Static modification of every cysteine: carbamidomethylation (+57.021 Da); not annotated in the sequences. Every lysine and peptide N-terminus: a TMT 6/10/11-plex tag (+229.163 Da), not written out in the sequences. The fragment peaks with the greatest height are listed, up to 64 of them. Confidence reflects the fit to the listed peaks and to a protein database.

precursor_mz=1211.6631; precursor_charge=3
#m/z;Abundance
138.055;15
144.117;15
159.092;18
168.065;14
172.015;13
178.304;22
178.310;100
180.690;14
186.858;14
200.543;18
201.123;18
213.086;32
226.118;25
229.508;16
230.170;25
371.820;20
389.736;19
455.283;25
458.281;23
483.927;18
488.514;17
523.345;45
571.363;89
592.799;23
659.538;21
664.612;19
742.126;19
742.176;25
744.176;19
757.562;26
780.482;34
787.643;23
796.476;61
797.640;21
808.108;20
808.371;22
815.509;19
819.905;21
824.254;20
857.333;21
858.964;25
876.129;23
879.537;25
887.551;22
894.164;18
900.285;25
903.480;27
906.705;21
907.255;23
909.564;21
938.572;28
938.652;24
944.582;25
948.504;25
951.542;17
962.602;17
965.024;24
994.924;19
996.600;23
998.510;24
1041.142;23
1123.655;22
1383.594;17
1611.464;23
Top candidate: EVLPQLVDAVTSAQTPDSLEAILDFLDFK [60%]
What each peak is: 230.170 (tag ion), 458.281 (b2), 523.345 (y2), 571.363 (b3), 796.476 (b5), 909.564 (b6), 1123.655 (b8)

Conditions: The biological source of the sample is Mus musculus. Gnotobiotic mice were colonized with a bacterial consortium, a fungal consortium, both, or kept germ-free to study how gut fungi change the host proteome. Jejunal tissue was analysed with TMT 6-plex labelling, with several samples mixed in each run. Recorded for this sample: material: jejunal tissue. The protein sample was treated with trypsin for digestion. The instrument was Orbitrap Fusion Lumos, and the fragmentation method was HCD.